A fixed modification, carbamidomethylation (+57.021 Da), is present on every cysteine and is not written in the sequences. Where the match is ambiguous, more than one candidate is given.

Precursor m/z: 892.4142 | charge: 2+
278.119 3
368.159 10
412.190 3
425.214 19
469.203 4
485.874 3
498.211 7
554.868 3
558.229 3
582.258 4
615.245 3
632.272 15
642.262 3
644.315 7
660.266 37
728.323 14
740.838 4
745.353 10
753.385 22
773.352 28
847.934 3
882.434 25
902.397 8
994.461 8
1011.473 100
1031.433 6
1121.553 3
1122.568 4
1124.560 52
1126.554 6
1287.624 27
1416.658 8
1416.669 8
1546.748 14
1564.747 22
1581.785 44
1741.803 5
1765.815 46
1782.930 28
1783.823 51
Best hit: GYFEYIEENK(+86.04)YSR (probable, 90%)
Mods: hydroxyisobutyrylation on K10; Elemental formula: C82H114N18O27; Mass error: +2.1 ppm; Backbone bonds with an ion: 7 of 12; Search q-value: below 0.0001; Protein match: Heterogeneous nuclear ribonucleoprotein U (Hnrnpu, Q8VEK3); Protein positions: 232-244; Measured neutral mass: 1782.814 Da; Order not shown by the fragments: G1-F3, N9-K10, Y11-R13
Assignments: 1011.473 y7, 1124.560 y8, 1783.823 precursor, 660.266 b5, 773.352 b6, 1287.624 y9, 882.434 y6, 753.385 y5, 425.214 y3, 632.272 a5, 745.353 a6, 368.159 b3, 1416.669 y10, 902.397 b7, 644.315 y9^2+, 1031.433 b8, 642.262 b5-H2O

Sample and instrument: The sample was prepared from Mus musculus. The sample: material: kidney. The protein sample was treated with trypsin for digestion. Data acquired on timsTOF Pro. Processing: isotope clusters collapsed and converted to charge 1; other peaks left as measured.